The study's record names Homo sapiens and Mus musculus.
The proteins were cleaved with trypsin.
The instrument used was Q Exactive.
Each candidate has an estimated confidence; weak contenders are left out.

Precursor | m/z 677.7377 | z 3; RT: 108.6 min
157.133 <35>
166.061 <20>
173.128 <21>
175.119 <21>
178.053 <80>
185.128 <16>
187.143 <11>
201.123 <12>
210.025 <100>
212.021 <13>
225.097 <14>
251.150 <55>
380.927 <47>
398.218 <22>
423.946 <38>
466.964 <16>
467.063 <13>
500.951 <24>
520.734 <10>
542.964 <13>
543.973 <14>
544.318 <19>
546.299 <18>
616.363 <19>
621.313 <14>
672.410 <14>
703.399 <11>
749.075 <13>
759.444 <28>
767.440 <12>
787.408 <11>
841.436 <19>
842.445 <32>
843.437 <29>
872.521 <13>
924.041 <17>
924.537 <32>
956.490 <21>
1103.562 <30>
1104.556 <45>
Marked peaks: 175.119 -> y1 +R, 544.318 -> y4 +LQQ, 672.410 -> y5 +K, 759.444 -> y6 +S, 872.521 -> y7 +L, 703.399 -> y11^2+, 767.440 -> y12^2+ +K, 924.041 -> y15^2+ +SLL, 616.363 -> y15^3+, 185.128 -> b2 +AL, 157.133 -> a2, 924.537 -> y15^2+ isotope
Assignment: ALSLLKKEFELSKLQQR (0.99)
Calculated monoisotopic mass: 2030.1888 Da
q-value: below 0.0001
Precursor neutral mass: 2030.191 Da
Residues whose order the peaks leave open: A1-L2, S3-L5, K7-E10, L14-Q16